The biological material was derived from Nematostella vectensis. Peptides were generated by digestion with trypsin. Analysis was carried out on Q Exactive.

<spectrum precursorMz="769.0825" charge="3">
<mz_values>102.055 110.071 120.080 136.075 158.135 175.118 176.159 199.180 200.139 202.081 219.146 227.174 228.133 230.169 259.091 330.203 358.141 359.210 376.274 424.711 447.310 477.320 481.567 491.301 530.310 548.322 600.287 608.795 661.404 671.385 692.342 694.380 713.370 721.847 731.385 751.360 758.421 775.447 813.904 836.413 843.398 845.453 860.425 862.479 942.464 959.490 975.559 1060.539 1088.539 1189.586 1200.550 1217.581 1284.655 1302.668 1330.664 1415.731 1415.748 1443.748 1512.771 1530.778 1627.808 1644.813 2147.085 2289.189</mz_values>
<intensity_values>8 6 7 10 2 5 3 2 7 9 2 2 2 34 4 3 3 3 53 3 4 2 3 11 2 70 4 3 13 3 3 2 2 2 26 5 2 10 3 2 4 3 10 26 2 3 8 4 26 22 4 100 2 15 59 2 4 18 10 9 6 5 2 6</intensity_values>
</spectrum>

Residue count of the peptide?
16 residues long.

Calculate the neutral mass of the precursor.
Multiplying (m/z − 1.00728) by 3 gives a neutral mass of 2304.226 Da.

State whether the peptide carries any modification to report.
Yes, modified as follows: a TMT 6/10/11-plex tag on the N-terminus and a TMT 6/10/11-plex tag on K16.

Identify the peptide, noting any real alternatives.
[+229.1629]-ERTDEVEELLSNIGDK[+229.1629], 99%

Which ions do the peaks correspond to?
102.055 Imm-E
199.180 int(LL-CO)
200.139 int(NI-CO)
202.081 int(SN)
227.174 int(LL)
228.133 int(NI)
230.169 tag ion
259.091 int(EE)
359.210 b1
376.274 y1
491.301 y2
530.310 y3-H2O
548.322 y3
600.287 b8-H2O^2+
661.404 y4
713.370 b4-H2O
731.385 b4
758.421 y5-NH3
775.447 y5
813.904 b12-H2O^2+
843.398 b5-NH3
860.425 b5
862.479 y6
942.464 b6-NH3
959.490 b6
975.559 y7
1060.539 a7
1088.539 b7
1189.586 a8
1200.550 b8-NH3
1217.581 b8
1302.668 a9
1330.664 b9
1415.748 a10
1443.748 b10
1512.771 b11-H2O
1530.778 b11
1627.808 b12-NH3
1644.813 b12